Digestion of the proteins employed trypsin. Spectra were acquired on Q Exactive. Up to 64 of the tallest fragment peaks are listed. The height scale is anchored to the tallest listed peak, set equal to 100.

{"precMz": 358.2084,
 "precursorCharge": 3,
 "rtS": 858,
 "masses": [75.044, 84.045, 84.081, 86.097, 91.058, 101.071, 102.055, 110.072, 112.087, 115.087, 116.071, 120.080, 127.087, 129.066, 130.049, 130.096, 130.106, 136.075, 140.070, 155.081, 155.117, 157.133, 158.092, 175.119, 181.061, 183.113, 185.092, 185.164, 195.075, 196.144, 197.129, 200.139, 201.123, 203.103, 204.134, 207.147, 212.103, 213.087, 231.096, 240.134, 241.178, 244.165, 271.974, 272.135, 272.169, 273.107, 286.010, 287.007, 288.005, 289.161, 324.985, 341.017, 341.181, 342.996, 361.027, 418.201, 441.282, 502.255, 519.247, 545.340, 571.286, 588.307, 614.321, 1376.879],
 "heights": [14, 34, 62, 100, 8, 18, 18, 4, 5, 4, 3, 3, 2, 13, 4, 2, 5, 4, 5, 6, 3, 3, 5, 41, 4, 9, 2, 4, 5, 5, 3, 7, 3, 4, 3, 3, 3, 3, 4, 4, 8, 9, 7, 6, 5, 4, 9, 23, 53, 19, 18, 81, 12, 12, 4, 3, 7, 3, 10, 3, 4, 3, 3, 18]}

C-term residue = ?
Arginine, written R.

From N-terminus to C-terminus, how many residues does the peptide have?
Number of residues: 9.

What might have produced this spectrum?
1. AKQILTENR - 99%

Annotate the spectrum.
y1 = 175.119, y2 = 289.161, y3 = 418.201, y4 = 519.247, b2 = 200.139, b4 = 441.282, y1-NH3 = 158.092, y2-NH3 = 272.135, y5-H2O = 614.321, b2-NH3 = 183.113, E-H2O immonium = 84.045, K-NH3 immonium = 84.081, L/I immonium = 86.097, Q immonium = 101.071, E immonium = 102.055, R-NH3 immonium = 112.087

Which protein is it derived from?
ATP-dependent zinc metalloprotease FtsH (ftsH, A0A0B6AK30), residues 571 to 579.